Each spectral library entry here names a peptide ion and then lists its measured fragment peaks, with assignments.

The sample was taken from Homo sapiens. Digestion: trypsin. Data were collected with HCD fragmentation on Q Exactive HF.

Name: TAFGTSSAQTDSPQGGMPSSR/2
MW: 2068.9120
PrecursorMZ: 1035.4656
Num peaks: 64
120.081 13 imm F
145.097 5 a2
173.092 11 b2
175.119 18 y1
209.910 18
228.098 4
262.151 9 y2
288.135 8 int(FGT-H2O)
288.202 7
302.152 4 b3-H2O
306.144 4 int(FGT)
313.150 5 int(SPQ)
320.162 4 b3
349.185 6 y3
359.172 5 b4-H2O
375.166 5
377.183 8 b4
429.208 4 y4-NH3
442.208 6
446.236 100 y4
460.219 10 b5-H2O
478.234 4 b5
529.242 6
547.251 5 b6-H2O
577.279 13 y5
599.254 4
616.269 4
634.293 15 y6
635.288 4
661.299 4
679.311 5
687.308 9
691.318 29 y7
705.316 5 b8-H2O
720.319 7
815.371 5
820.427 4
852.394 4
886.497 6
916.430 54 y9
918.428 6
920.550 12
940.414 5 y19-H2O^2
971.463 5
973.449 4
1003.463 49 y10
1017.449 11
1018.473 19
1019.457 6
1026.481 5
1026.949 6 precursor-NH3^2
1027.486 7
1028.442 4
1100.499 4
1118.481 22 y11
1201.529 6 y12-H2O
1219.541 36 y12
1223.558 7
1330.584 8 y13-NH3
1347.594 23 y13
1418.624 19 y14
1505.665 19 y15
1592.686 14 y16
1593.718 11
Est. probability: 99%

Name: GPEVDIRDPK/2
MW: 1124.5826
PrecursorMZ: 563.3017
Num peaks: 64
120.081 4
127.087 10 a2
129.102 29 y1-H2O
130.086 8 y1-NH3
136.076 44
141.102 4
143.118 11
147.113 22 y1
155.081 14 b2
158.093 4
159.113 17
171.112 5
175.119 15
183.112 6
185.165 5
187.089 5
187.108 12
200.139 22
201.123 4
209.993 4
221.092 6
223.107 17
226.155 16 y2-H2O
227.103 7
228.134 7
232.140 20
234.144 4
244.165 99 y2
245.076 4
251.103 8
256.128 4 a3
284.124 15 b3
288.203 11
308.124 14
355.197 4
361.182 6
371.166 13
385.219 13 int(DIR)
426.683 4
449.196 8
472.214 4
489.241 18
491.202 9
500.210 5
557.723 7
577.230 5
586.234 47
604.267 19
628.382 13 y5
642.773 14
656.367 5
671.287 30
712.372 6
741.327 23
743.404 14 y6
752.813 7
810.445 12
842.469 7 y7
870.366 12
882.432 100 b8
898.473 21
971.514 6 y8
999.418 9
1114.437 5
Est. probability: 99%